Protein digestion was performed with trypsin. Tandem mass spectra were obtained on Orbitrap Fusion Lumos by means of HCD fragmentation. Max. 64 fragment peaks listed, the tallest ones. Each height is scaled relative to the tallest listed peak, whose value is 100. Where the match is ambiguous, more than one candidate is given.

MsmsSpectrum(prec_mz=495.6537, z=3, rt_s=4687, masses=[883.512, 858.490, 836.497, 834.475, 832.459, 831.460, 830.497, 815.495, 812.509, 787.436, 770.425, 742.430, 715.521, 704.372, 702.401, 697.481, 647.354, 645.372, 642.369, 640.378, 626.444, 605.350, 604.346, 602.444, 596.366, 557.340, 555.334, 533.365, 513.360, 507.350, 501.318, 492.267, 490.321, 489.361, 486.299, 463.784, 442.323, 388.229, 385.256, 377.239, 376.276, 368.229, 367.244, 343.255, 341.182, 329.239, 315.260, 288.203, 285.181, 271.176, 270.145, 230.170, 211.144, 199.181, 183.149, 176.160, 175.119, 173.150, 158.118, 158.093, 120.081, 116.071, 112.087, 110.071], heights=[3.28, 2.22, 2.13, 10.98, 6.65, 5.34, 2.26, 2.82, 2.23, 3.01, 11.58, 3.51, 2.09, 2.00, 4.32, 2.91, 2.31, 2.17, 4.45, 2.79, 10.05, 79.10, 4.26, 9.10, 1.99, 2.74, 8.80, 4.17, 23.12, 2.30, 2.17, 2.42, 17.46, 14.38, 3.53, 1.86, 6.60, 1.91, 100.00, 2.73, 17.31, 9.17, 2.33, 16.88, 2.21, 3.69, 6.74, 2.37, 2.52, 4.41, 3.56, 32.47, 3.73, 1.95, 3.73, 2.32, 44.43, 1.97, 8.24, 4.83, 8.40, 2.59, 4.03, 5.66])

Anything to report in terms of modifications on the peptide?
Yes, it has a TMT 6/10/11-plex tag on the N-terminus and a TMT 6/10/11-plex tag on K9.

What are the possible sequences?
[TMT6plex]-LPDSQILLK[TMT6plex]
P(correct): 99%

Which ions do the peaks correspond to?
230.170 is whole tag | 376.276 is y1 | 343.255 is b1 | 489.361 is y2 | 770.425 is b5 | 602.444 is y3 | 555.334 is b3 | 315.260 is a1 | 642.369 is b4 | 742.430 is a5 | 883.512 is b6 | 715.521 is y4